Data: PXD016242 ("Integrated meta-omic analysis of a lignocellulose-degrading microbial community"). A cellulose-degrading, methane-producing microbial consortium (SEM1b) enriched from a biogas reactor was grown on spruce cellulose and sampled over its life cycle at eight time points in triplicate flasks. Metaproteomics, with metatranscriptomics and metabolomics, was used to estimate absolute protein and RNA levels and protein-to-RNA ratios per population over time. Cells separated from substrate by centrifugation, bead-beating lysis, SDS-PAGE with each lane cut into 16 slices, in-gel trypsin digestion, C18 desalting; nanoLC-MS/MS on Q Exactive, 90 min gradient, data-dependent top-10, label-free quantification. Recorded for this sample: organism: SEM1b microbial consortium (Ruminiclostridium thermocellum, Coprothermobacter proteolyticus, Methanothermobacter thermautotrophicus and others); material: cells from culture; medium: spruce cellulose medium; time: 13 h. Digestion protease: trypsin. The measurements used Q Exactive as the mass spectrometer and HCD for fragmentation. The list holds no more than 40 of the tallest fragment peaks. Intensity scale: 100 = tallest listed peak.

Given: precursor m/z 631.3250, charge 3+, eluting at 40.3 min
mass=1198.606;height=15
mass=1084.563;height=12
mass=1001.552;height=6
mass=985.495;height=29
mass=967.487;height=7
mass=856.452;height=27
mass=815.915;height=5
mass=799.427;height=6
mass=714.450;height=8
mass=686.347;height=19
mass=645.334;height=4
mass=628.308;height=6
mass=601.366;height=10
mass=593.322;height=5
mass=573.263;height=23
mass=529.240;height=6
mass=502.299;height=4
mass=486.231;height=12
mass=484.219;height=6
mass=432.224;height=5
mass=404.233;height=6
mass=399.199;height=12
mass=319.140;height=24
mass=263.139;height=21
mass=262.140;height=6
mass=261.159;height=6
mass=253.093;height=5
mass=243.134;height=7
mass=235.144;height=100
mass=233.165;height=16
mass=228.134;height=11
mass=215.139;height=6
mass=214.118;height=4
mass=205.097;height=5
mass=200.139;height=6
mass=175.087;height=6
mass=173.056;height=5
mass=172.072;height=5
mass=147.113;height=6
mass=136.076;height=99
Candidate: YVFGNLNVEGLLSSHDK
Probability: 99%
Mods: none | Molecular formula: C85H130N22O27 | Theoretical neutral mass: 1890.9476 Da | Matched intensity: 81% | Stretches of unproven order: Y1-V2, F3-L6
Peak assignments:
  235.144 a2
  136.076 imm(Y)
  985.495 y9
  856.452 y8
  319.140 internal FGN
  573.263 y5
  263.139 b2
  686.347 y6
  1198.606 y11
  1084.563 y10
  399.199 y3
  486.231 y4
  228.134 internal NL
  967.487 y9-H2O
  200.139 internal NL-CO
  147.113 y1
  262.140 y2
  799.427 y7
  172.072 internal GN
  815.915 b15^2+
  205.097 internal FG
  432.224 internal FGNL
  253.093 internal HD
  214.118 internal NV